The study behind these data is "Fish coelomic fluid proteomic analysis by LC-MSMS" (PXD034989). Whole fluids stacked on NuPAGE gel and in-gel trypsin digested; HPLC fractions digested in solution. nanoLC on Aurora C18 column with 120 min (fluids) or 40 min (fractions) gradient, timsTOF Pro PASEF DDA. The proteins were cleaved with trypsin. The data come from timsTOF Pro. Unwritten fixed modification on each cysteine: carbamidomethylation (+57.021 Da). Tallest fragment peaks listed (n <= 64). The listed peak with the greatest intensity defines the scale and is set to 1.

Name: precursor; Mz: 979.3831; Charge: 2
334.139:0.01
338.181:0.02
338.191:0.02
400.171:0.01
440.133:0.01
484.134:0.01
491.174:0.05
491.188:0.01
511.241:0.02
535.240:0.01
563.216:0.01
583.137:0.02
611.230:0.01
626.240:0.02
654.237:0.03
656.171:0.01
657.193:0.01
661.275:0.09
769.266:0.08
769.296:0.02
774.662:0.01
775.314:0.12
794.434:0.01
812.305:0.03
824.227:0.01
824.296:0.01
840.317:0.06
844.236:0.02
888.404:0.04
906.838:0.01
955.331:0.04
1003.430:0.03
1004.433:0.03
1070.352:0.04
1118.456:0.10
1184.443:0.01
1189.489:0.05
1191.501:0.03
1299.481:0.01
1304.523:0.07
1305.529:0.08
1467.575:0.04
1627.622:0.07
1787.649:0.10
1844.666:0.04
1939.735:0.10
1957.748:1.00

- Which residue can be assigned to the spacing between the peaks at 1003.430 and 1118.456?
  Taking the difference yields 115.026, in agreement with aspartate (D), residue mass 115.027.

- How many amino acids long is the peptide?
  Its length is 15 residues.

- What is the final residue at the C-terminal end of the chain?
  Arginine, written R.

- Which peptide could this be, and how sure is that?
  * LGCCYDADDLNCYYR (prob. 0.99)

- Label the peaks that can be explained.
  y_2	338.181
y_4	661.275
y_5	775.314
y_6	888.404
y_7	1003.430
y_8	1118.456
y_9	1189.489
y_10	1304.523
y_11	1467.575
y_12	1627.622
y_13	1787.649
y_14	1844.666
b_4	491.174
b_5	654.237
b_6	769.266
b_8	955.331
b_9	1070.352
a_5	626.240
p	1957.748
int. CCY	484.134
y_7 isotope	1004.433
y_10 isotope	1305.529

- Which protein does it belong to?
  Zona pellucida sperm-binding protein 4-like (LOC116065541, A0A8D0A457, Sander lucioperca), residues 167 to 181.